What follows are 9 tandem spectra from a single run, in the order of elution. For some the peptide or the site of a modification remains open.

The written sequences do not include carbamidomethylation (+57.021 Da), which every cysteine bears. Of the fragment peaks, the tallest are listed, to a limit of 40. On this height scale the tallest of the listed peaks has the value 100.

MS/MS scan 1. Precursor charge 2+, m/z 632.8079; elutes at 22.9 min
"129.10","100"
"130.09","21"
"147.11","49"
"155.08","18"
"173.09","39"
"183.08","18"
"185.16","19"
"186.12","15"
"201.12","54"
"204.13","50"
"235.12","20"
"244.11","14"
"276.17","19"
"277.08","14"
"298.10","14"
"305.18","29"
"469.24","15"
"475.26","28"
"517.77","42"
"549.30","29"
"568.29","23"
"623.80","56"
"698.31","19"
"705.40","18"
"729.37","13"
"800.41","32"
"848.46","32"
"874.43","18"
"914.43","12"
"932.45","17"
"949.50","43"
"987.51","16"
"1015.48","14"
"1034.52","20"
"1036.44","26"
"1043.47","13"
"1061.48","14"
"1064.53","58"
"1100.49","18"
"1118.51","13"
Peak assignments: y1+ = 147.11, y2+ = 204.13, y3+ = 305.18, y5+ = 549.30, y6+ = 705.40, y7+ = 848.46, y8+ = 949.50, y8++ = 475.26, y9+ = 1064.53, y10++ = 568.29, b9+ = 1061.48, b10+ = 1118.51, y1-H2O+ = 129.10, y1-NH3+ = 130.09, y2-H2O+ = 186.12, b2-H2O+ = 183.08, b3-H2O+ = 298.10, b6-H2O+ = 698.31, b9-H2O+ = 1043.47, b10-H2O+ = 1100.49, a2+ = 173.09, p-H2O++ = 623.80
Top candidate: EADTE[+14.0157]RPFTGK
Certainty: 0.90

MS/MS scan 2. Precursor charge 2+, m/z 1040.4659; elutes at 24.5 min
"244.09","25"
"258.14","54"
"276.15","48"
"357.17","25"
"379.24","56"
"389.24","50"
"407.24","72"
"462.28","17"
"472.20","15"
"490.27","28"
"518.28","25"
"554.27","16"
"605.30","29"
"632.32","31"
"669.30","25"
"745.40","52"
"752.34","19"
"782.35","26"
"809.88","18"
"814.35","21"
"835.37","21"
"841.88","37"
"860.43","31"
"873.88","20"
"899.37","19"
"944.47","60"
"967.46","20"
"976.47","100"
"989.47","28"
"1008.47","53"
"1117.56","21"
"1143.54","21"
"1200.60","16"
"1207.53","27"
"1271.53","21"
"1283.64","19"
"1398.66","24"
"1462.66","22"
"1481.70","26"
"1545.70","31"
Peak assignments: y2+ = 276.15, y3+ = 389.24, y4+ = 518.28, y5+ = 632.32, y6+ = 745.40, y7+ = 860.43, y8+ = 989.47, y9+ = 1117.56, b4+ = 407.24, b5+ = 554.27, b6+ = 669.30, y2-H2O+ = 258.14, b5-CH4SO+ = 490.27, b6-CH4SO+ = 605.30, b8-CH4SO+ = 899.37, b11-CH4SO+ = 1271.53, a4+ = 379.24, p-CH4SO++ = 1008.47, LNE internal = 357.17, EDLN internal = 472.20
Top candidate: LGVHM[+15.9949]DM[+31.9898]MKEDLNEIEK
Certainty: 0.55
Close rivals: LGVHM[+15.9949]DMM[+31.9898]KEDLNEIEK - 0.35

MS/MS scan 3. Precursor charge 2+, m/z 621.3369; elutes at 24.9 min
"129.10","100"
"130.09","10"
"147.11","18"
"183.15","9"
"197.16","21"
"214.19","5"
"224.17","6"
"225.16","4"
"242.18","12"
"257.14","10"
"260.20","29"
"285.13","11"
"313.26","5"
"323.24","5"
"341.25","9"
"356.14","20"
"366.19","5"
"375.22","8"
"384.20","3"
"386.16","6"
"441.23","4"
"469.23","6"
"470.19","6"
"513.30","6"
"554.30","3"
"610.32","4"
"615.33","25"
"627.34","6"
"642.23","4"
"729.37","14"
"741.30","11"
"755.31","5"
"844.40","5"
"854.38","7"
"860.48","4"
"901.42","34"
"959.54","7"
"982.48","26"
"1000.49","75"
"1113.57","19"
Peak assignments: y1+ = 147.11, y2+ = 260.20, y3+ = 375.22, y5+ = 615.33, y6+ = 729.37, y7+ = 844.40, y8+ = 901.42, y9+ = 1000.49, y10+ = 1113.57, b2+ = 242.18, b3+ = 341.25, b5+ = 513.30, b6+ = 627.34, b9+ = 982.48, y1-H2O+ = 129.10, y1-NH3+ = 130.09, b2-H2O+ = 224.17, b2-NH3+ = 225.16, b3-H2O+ = 323.24, b6-NH3+ = 610.32, a2+ = 214.19, a3+ = 313.26, PE[+14.0157]D internal = 356.14, VGDN internal = 386.16, PE[+14.0157]DI internal = 469.23, DNPE[+14.0157] internal = 470.19
Top candidate: KIVGDNPE[+14.0157]DIK
Certainty: 0.85

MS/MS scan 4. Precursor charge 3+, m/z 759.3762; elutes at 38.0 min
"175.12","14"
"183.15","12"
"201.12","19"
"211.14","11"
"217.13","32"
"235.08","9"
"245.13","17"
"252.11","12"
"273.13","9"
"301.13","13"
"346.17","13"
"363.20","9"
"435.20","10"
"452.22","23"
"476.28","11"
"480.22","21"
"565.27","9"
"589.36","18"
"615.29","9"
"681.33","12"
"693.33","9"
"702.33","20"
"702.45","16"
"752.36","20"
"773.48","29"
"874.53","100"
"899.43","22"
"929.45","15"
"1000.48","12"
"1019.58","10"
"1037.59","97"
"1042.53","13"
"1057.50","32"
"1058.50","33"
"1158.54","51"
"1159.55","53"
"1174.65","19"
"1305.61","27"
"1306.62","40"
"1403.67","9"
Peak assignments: y1+ = 175.12, y5+ = 565.27, y6+ = 702.33, y8+ = 929.45, y9+ = 1042.53
Top candidate: [+42.0106]-YLKSDEDVEILNIHGEGFR
Certainty: 0.25
Close rivals: YLK[+42.0106]SDEDVEILNIHGEGFR - 0.15

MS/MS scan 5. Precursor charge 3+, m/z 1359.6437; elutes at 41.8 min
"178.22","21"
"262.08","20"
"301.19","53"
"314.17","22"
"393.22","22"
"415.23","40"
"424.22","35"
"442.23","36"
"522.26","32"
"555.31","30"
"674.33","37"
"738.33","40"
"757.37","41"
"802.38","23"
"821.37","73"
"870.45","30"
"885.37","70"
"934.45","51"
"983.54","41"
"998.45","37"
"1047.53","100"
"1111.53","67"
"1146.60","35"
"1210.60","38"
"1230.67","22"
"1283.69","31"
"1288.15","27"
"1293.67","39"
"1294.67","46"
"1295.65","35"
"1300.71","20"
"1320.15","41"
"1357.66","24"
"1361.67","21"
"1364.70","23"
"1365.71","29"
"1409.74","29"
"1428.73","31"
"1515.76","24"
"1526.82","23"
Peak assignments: y7+ = 885.37, y8+ = 998.45, y9+ = 1111.53, y10+ = 1210.60, y11+ = 1357.66, b3+ = 314.17, b5+ = 442.23, b6+ = 555.31, b13+ = 1283.69, b16+ = 1526.82, b5-H2O+ = 424.22, b15-H2O+ = 1409.74, PVFA internal = 415.23
Top candidate: EALAGLKPVFAADGSVTAGNSSQM[+15.9949]SDGAAFVLIMSEEM[+31.9898]VK
Certainty: 0.20
Close rivals: EALAGLKPVFAADGSVTAGNSSQM[+15.9949]SDGAAFVLIM[+31.9898]SEEMVK - 0.15

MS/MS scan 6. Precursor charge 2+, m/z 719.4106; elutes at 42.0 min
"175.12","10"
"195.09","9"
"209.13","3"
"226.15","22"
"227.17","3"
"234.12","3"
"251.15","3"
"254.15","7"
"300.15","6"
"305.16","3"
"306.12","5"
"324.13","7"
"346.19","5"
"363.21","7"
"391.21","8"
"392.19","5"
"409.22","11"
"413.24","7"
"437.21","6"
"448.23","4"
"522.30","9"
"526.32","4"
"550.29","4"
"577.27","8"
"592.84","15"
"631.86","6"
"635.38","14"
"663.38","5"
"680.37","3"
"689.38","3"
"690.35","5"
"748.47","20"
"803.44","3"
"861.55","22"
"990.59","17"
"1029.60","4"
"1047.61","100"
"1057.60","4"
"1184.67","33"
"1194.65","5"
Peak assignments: y1+ = 175.12, y3+ = 409.22, y4+ = 522.30, y5+ = 635.38, y6+ = 748.47, y7+ = 861.55, y8+ = 990.59, y9+ = 1047.61, y10+ = 1184.67, y10++ = 592.84, b2+ = 254.15, b3+ = 391.21, b4+ = 448.23, b5+ = 577.27, b6+ = 690.35, b7+ = 803.44, b9+ = 1029.60, y2-NH3+ = 305.16, y3-NH3+ = 392.19, a2+ = 226.15, a3+ = 363.21, HG internal = 195.09, II internal = 227.17, LH internal = 251.15, GEI internal = 300.15, HGE-H2O internal = 306.12, HGE internal = 324.13, GEII internal = 413.24, LHGE internal = 437.21
Top candidate: [+26.0157]-NLHGEIILISFR
Certainty: 0.85

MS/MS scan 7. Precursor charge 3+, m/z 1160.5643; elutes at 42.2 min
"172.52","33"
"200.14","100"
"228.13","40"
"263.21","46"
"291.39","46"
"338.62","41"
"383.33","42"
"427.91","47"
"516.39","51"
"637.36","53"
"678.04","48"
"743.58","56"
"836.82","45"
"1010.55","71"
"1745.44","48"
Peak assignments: y5+ = 637.36, y8+ = 1010.55, b2+ = 228.13, a2+ = 200.14
Top candidate: NLYSIDNQNVTDKNILDEESYPIYFETLK isolated at M+1
Certainty: 0.60

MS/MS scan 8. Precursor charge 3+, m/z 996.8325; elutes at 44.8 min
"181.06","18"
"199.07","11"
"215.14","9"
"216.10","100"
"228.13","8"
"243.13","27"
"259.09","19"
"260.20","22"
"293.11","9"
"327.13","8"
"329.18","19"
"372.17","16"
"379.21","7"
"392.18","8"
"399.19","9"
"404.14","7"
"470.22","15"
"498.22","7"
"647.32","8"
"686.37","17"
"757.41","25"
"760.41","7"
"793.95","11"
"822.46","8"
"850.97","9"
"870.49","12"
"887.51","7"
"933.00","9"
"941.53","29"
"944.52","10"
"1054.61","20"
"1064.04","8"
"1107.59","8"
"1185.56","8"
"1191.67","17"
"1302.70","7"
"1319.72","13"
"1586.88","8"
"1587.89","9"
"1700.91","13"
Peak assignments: y2+ = 260.20, y6+ = 686.37, y7+ = 757.41, y7++ = 379.21, y8+ = 870.49, y9+ = 941.53, y10+ = 1054.61, y11+ = 1191.67, y12+ = 1319.72, y15+ = 1586.88, y15++ = 793.95, y16++ = 822.46, y17+ = 1700.91, y17++ = 850.97, b2+ = 216.10, b3+ = 329.18, y12-NH3+ = 1302.70, b2-NH3+ = 199.07, IE-CO internal = 215.14, IE internal = 243.13, EE internal = 259.09, EY internal = 293.11, IEE internal = 372.17, YLD internal = 392.18, y15+ isotope = 1587.89
Top candidate: SQIEEYLDFYGGPGIQHIAIATD[-18.0106]DIIK
Certainty: 0.35
Close rivals: SQIEEYLDFYGGPGIQHIAIATDD[-18.0106]IIK - 0.35; SQIEEYLDFYGGPGIQHIAIAT[-18.0106]DDIIK - 0.20

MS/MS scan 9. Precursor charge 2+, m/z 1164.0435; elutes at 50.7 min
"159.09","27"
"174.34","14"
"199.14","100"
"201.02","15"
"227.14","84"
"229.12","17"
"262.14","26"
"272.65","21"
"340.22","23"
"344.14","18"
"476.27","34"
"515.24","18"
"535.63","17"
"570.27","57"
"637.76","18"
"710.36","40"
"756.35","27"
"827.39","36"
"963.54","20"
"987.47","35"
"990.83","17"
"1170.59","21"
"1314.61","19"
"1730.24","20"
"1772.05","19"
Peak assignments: y2+ = 262.14, y4+ = 476.27, y6+ = 710.36, y8+ = 987.47, y11+ = 1314.61, b2+ = 227.14, b3+ = 340.22, b5+ = 570.27, b6+ = 756.35, b7+ = 827.39, a2+ = 199.14, LD internal = 229.12, LDD internal = 344.14, W immonium = 159.09
Top candidate: [+26.0157]-TVLDDWAWAQQNYSFTIDK
Certainty: 0.90

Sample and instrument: The sample was sourced from Flavobacterium johnsoniae UW101. The study characterises the O-glycoproteome of the gliding Bacteroidota bacterium Flavobacterium johnsoniae, identifying glycosylation sites and the major glycan structure. Cells were fractionated into membrane (cell envelope), soluble and culture fluid fractions. Each fraction was separated by SDS-PAGE into 12 bands and analysed. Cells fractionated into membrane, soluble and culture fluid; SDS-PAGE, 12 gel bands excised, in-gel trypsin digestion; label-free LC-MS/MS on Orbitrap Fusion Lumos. Sample conditions: strain: UW101; material: soluble fraction; extract: SDS-PAGE gel bands, trypsin digest. The proteins had been digested by trypsin. Run on Orbitrap Fusion Lumos.